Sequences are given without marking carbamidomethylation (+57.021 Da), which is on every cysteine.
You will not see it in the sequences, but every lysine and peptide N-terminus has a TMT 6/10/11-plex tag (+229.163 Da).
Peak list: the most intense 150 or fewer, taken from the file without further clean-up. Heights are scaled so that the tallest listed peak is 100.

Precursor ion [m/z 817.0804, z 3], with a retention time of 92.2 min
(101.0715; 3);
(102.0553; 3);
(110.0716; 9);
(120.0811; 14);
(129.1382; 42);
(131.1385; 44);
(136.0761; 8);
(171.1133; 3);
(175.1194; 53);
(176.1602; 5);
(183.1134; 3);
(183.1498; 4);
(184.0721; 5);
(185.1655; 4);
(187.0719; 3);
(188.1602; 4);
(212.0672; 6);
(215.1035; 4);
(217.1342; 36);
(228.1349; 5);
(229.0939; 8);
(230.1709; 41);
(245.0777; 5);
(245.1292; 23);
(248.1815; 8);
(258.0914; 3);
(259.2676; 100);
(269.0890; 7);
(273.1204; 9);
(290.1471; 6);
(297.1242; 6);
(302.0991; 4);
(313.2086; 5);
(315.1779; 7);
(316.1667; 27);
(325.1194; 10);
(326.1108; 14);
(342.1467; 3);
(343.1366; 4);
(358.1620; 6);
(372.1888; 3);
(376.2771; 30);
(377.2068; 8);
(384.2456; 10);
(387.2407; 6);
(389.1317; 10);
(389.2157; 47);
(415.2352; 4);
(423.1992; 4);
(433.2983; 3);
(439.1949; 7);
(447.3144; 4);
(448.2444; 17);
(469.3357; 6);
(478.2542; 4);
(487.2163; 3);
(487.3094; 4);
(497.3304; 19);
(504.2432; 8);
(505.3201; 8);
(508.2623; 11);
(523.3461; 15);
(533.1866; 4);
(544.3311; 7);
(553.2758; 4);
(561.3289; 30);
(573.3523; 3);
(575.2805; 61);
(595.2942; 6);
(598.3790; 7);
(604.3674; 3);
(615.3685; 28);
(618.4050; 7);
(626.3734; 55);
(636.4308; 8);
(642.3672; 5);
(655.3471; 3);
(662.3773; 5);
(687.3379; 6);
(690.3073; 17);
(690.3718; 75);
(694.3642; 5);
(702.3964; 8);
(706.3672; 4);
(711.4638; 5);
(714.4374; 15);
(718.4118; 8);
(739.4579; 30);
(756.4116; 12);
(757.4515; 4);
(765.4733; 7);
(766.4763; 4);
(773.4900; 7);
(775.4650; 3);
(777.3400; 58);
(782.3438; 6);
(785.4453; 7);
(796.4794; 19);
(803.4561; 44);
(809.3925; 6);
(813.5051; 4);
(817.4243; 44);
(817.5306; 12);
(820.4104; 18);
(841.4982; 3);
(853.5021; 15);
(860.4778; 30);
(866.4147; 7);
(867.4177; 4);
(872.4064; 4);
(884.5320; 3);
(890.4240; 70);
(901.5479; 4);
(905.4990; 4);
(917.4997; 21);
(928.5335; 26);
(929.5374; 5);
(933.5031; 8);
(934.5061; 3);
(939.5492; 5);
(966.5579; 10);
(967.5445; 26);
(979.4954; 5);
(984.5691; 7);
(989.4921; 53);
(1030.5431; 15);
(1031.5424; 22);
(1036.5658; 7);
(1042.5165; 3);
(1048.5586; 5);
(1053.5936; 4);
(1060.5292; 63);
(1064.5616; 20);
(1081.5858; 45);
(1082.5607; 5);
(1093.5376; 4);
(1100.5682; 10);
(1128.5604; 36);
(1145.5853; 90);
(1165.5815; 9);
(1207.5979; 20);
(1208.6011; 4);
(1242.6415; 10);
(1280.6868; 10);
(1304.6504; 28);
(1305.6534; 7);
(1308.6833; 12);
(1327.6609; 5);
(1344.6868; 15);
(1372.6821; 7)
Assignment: M(ox)ALELGGNNPFAVLSDADVDR (confidence 99%)
Mods: oxidation on M1
Error: +1.5 ppm
From protein: Putative aldehyde dehydrogenase AldY (aldY, P94358)
Position in protein: 250-270
Protein's organism: Bacillus subtilis
Fragment annotation:
* 102.06 = imm E
* 120.08 = imm F
* 129.14 = tag reporter
* 131.14 = tag reporter
* 171.11 = internal-LG
* 175.12 = y1
* 187.07 = internal-DA
* 215.10 = internal-DV
* 217.13 = internal-PF-CO
* 228.13 = internal-LGG
* 229.09 = internal-NN
* 230.17 = cleaved tag
* 245.13 = internal-PF
* 273.12 = y2-NH3
* 290.15 = y2
* 302.10 = internal-DAD
* 316.17 = internal-PFA
* 343.14 = internal-GGNN
* 372.19 = y3-NH3
* 377.21 = b1
* 384.25 = b2-CH4SO
* 389.13 = internal-SDAD
* 389.22 = y3
* 415.24 = internal-PFAV
* 448.24 = b2
* 487.22 = y4-NH3
* 497.33 = b3-CH4SO
* 504.24 = y4
* 561.33 = b3
* 575.28 = y5
* 595.29 = y11-H2O++
* 626.37 = b4-CH4SO
* 662.38 = a4
* 690.31 = y6
* 690.37 = b4
* 739.46 = b5-CH4SO
* 775.47 = a5
* 777.34 = y7
* 785.45 = b5-H2O
* 796.48 = b6-CH4SO
* 803.46 = b5
* 853.50 = b7-CH4SO
* 860.48 = b6
* 872.41 = y8-H2O
* 890.42 = y8
* 917.50 = b7
* 967.54 = b8-CH4SO
* 989.49 = y9
* 1031.54 = b8
* 1042.52 = y10-H2O
* 1060.53 = y10
* 1081.59 = b9-CH4SO
* 1128.56 = b9-NH3
* 1145.59 = b9
* 1207.60 = y11
* 1208.60 = y11 isotope
* 1242.64 = b10
* 1304.65 = y12
* 1305.65 = y12 isotope
* 1372.68 = b11-NH3

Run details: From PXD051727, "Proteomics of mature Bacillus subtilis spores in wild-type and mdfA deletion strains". The analysed material came from Bacillus subtilis PY79. Conditions of this sample: strain: PY79; material: mature spores; extract: high pH reversed-phase peptide fraction; fraction: 4. Proteolysis: trypsin. Instrument = Orbitrap Fusion.